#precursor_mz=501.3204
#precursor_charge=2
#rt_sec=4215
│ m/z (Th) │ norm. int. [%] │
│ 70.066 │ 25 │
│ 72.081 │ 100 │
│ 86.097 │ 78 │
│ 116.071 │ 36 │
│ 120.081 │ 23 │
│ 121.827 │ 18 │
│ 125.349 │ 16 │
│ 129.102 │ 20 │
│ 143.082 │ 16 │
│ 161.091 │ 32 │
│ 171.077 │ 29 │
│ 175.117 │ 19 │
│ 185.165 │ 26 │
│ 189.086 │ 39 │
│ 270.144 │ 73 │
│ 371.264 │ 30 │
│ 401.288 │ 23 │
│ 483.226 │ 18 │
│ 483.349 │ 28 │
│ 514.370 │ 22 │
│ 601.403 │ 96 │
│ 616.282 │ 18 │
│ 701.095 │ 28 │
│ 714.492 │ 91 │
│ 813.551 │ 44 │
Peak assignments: y1 at 175.117, y3 at 401.288, y4 at 514.370, y5 at 601.403, y6 at 714.492, y7 at 813.551, b2 at 189.086, b2-H2O at 171.077, b3-H2O at 270.144, a2 at 161.091, imm. V at 72.081, imm. L/I at 86.097
Proposed peptide: STVISLLLR
Confidence in the match: 99%
Mods: none | Elemental formula: C45H84N12O13 | Matched intensity: 68% | Bonds covered: 6 of 8 | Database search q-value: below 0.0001 | Protein: ATP binding cassette subfamily B member 10 (ABCB10, A0AAA9SRL8) | Residues: 523-531 | Residues whose order the peaks leave open: S1-T2

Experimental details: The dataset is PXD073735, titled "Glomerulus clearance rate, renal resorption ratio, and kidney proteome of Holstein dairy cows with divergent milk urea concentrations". Origin (species): Bos taurus. Experimental condition: strain: German Holstein; material: kidney cortex and medulla; medium: total mixed ration, 15% crude protein. Proteolytic enzyme: trypsin. Acquisition instrument: Q Exactive HF.